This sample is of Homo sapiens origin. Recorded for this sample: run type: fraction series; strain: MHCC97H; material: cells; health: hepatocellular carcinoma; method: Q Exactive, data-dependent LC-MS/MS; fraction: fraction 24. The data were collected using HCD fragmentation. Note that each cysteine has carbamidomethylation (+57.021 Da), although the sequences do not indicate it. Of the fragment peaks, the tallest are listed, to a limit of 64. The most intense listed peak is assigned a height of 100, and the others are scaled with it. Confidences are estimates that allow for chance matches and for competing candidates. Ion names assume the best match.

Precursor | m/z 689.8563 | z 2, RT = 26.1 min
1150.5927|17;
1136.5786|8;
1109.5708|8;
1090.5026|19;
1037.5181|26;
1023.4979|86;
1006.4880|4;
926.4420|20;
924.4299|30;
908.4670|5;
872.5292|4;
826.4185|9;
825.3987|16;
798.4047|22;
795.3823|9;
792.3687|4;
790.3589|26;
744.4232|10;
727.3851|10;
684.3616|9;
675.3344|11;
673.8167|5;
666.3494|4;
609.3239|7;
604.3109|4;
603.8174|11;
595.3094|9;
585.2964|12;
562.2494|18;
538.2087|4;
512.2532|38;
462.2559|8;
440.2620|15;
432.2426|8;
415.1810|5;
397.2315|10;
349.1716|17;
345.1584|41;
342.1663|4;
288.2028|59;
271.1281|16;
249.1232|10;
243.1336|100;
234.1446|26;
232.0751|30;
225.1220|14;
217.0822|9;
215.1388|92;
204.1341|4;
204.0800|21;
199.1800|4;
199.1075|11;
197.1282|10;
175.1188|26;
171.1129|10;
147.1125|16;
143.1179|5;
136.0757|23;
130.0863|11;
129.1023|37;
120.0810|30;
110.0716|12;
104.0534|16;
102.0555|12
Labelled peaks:
m/z 147.1125: y1 +K
m/z 234.1446: y2 +S
m/z 349.1716: y3 +N[Deamidated]
m/z 462.2559: y4 +I
m/z 609.3239: y5 +F
m/z 825.3987: y7 +SE
m/z 926.4420: y8 +T
m/z 1023.4979: y9 +P
m/z 512.2532: y9(2+)
m/z 1136.5786: y10 +I
m/z 243.1336: b2 +EI
m/z 129.1023: y1-H2O
m/z 130.0863: y1-NH3
m/z 225.1220: b2-H2O
m/z 102.0555: a1
m/z 215.1388: a2
m/z 171.1129: PT-CO internal
m/z 199.1075: PT internal
m/z 217.0822: SE internal
m/z 415.1810: PTSE internal
m/z 562.2494: PTSEF internal
m/z 675.3344: PTSEFI internal
m/z 120.0810: imm. F
Candidate: EIIPTSEFIN[Deamidated]SK (prob. 0.99)
PTMs: deamidation on N10; Formula: C62H99N13O22; Precursor error: -3.4 ppm; Share of listed intensity explained: 51%; Bond coverage: 9 of 11; Source protein: E3 ubiquitin-protein ligase TRIP12 (TRIP12, Q14669); Position in protein: 1496-1507; Organism: Homo sapiens